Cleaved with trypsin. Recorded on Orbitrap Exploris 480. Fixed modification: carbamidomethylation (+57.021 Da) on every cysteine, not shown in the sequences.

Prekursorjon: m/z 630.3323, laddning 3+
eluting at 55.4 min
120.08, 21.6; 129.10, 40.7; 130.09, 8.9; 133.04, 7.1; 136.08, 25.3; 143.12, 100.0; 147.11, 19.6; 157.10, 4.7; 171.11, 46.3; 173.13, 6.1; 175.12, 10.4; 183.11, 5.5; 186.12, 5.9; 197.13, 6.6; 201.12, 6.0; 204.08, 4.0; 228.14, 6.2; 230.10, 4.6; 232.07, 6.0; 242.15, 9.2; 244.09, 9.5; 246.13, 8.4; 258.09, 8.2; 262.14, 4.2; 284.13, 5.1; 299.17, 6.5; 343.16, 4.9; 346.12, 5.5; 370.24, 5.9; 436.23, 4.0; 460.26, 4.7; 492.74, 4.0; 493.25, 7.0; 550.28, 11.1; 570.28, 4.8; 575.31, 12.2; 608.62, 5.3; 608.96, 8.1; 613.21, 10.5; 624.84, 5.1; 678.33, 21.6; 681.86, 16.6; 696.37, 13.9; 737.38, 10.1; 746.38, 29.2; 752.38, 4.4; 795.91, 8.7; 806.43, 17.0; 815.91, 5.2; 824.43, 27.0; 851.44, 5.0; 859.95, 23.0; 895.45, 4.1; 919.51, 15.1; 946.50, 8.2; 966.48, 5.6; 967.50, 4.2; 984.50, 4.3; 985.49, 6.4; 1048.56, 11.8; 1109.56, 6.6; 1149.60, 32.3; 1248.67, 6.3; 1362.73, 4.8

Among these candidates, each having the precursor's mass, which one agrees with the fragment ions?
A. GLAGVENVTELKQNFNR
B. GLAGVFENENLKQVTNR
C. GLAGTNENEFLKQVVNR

Answer A: GLAGVENVTELKQNFNR.

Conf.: confident, 99%
Assigned peaks: {"175.12": "y1", "436.23": "y3", "550.28": "y4", "678.33": "y5", "806.43": "y6", "919.51": "y7", "460.26": "y7^2", "1048.56": "y8", "1149.60": "y9", "575.31": "y9^2", "1248.67": "y10", "624.84": "y10^2", "681.86": "y11^2", "746.38": "y12^2", "795.91": "y13^2", "824.43": "y14^2", "859.95": "y15^2", "171.11": "b2", "242.15": "b3", "299.17": "b4", "737.38": "y12-18^2", "815.91": "y14-17^2", "851.44": "y15-17^2", "143.12": "a2", "129.10": "int. GV-28", "157.10": "int. GV", "173.13": "int. VT-28", "183.11": "int. VT-18", "201.12": "int. VT", "228.14": "int. AGV", "244.09": "int. EN", "343.16": "int. VEN", "370.24": "int. LKQ", "120.08": "immonium F"}